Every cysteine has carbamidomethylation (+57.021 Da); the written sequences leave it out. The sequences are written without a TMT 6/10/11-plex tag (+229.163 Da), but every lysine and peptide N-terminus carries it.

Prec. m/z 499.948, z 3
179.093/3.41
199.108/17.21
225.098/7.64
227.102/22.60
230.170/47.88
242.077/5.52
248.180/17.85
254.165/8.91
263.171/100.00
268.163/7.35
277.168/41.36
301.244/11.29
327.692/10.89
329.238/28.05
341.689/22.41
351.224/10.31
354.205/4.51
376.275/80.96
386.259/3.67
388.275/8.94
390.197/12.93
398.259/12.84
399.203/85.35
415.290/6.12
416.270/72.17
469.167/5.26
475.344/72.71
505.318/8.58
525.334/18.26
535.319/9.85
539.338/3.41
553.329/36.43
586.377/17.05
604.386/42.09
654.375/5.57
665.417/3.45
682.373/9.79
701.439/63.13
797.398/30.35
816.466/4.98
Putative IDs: {"VSHEDPEVK": "99%"}
Mods: only the fixed ones
Chemical formula: C60[13C]8H110N14[15N]2O21
Calculated monoisotopic mass: 1496.8241 Da
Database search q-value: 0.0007
Observed mass: 1496.822 Da
Specificity: one end was not made by the enzyme
Assignments:
ion	m/z
int. PE-CO	199.108
int. SH	225.098
int. PE	227.102
whole tag	230.170
b3-H2O^2+	268.163
b3^2+	277.168
a1	301.244
b1	329.238
b4^2+	341.689
y4^2+	351.224
y1	376.275
a2	388.275
b5-H2O^2+	390.197
b2-H2O	398.259
b5^2+	399.203
b2	416.270
int. SHED	469.167
y2	475.344
a3	525.334
b3-H2O	535.319
b3	553.329
y3-H2O	586.377
y3	604.386
a4	654.375
b4	682.373
y4	701.439
b5	797.398
y5	816.466

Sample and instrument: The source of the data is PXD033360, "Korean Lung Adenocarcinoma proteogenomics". This sample is of Homo sapiens origin. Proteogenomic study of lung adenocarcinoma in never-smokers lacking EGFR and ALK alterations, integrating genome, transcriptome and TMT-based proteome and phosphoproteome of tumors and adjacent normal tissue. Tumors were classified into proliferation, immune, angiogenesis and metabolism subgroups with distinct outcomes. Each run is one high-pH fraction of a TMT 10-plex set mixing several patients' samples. Experimental condition: material: lung tissue; clinical group: never-smoker lung adenocarcinoma without EGFR or ALK alteration; extract: tryptic peptides, high-pH reversed-phase fraction, global proteome; fraction: 19. Proteolysis: trypsin. Fragmentation by HCD; spectra measured on Q Exactive.